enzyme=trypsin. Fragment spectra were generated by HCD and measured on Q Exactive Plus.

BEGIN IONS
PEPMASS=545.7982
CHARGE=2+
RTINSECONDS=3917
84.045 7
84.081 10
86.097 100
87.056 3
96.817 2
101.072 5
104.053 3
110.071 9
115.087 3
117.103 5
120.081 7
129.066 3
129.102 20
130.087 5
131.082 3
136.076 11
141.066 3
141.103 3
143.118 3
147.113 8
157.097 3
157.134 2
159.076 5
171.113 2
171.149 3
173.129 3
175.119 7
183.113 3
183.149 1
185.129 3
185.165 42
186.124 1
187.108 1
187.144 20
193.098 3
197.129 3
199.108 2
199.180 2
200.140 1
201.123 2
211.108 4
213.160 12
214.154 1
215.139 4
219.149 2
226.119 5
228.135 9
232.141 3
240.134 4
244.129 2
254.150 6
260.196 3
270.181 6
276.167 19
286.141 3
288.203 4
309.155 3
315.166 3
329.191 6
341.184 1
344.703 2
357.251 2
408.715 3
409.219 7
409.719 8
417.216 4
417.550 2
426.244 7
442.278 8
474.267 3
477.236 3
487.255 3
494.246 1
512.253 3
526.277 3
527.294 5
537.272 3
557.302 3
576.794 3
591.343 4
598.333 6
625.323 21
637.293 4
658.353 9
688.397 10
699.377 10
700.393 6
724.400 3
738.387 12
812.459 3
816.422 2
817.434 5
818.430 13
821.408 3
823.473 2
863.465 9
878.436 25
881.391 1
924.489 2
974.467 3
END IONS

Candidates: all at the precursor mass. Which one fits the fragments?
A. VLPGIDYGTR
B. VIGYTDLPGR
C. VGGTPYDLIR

(B)
Matches among the b and y ions: 4 for A, 10 for B and 4 for C.

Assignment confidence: high, 99%
Assigned peaks: y1+ = 175.119, y2+ = 232.141, y3+ = 329.191, y4+ = 442.278, y5+ = 557.302, y6+ = 658.353, y7+ = 821.408, y8+ = 878.436, b2+ = 213.160, b3+ = 270.181, y9-H2O++ = 487.255, a2+ = 185.165, imm L/I = 86.097, imm Y = 136.076